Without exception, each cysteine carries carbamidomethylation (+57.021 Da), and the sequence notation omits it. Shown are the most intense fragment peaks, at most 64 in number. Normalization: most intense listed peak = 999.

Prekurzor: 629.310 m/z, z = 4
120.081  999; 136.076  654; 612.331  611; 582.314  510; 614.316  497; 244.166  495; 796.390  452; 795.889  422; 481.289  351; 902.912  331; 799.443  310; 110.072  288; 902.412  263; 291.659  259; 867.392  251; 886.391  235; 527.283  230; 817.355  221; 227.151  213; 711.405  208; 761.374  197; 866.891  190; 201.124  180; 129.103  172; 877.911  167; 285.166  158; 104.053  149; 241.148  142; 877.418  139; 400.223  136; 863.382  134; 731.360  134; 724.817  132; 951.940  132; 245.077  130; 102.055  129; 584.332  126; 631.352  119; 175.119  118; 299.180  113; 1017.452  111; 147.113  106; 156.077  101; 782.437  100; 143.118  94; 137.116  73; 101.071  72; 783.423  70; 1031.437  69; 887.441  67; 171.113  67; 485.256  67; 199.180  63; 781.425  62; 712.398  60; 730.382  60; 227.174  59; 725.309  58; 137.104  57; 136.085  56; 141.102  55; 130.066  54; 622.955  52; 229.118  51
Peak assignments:
| m/z | ion |
|---|---|
| 147.113 | y1 +K |
| 244.166 | y2 +P |
| 527.283 | y5 +GPE |
| 614.316 | y6 +S |
| 761.374 | y7 +F |
| 724.817 | y12++ |
| 817.355 | y14++ +GQ |
| 866.891 | y15++ +V |
| 902.412 | y16++ +A |
| 951.940 | y17++ +V |
| 1017.452 | y18++ +M |
| 285.166 | b2 +RQ |
| 481.289 | b4 +PV |
| 241.148 | b4++ |
| 612.331 | b5 +M |
| 711.405 | b6 +V |
| 782.437 | b7 +A |
| 731.360 | b13++ |
| 795.889 | b14++ +E |
| 877.418 | b15++ +Y |
| 129.103 | y1-H2O |
| 584.332 | a5 |
| 143.118 | internal VA-CO |
| 171.113 | internal VA |
| 101.071 | Imm-Q |
| 102.055 | Imm-E |
| 104.053 | Imm-M |
| 110.072 | Imm-H |
| 120.081 | Imm-F |
| 136.076 | Imm-Y |
| 796.390 | b14++ M+1 |
| 867.392 | y15++ M+1 |
| 902.912 | y16++ M+1 |
Best match: RQPVMVAVGQHEEEYFSGPEPK (0.99)
PTMs: none; Calculated mass: 2513.2009 Da; Explained intensity: 70%; Source protein: Polyunsaturated fatty acid lipoxygenase ALOX15 (ALOX15, P16050); Location: 599-620; Precursor neutral mass: 2513.211 Da; Order not shown by the fragments: R1-Q2, P3-V4, G9-Q10, H11-E13, G18-E20

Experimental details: Derived from Homo sapiens. Sample conditions: material: formalin-fixed paraffin-embedded tumor tissue; clinical group: diffuse large B-cell lymphoma; mixed: patient tumor and super-SILAC cell line standard; extract: tryptic peptides, strong anion exchange fractionation. Proteolysis: trypsin. The data were collected using HCD fragmentation.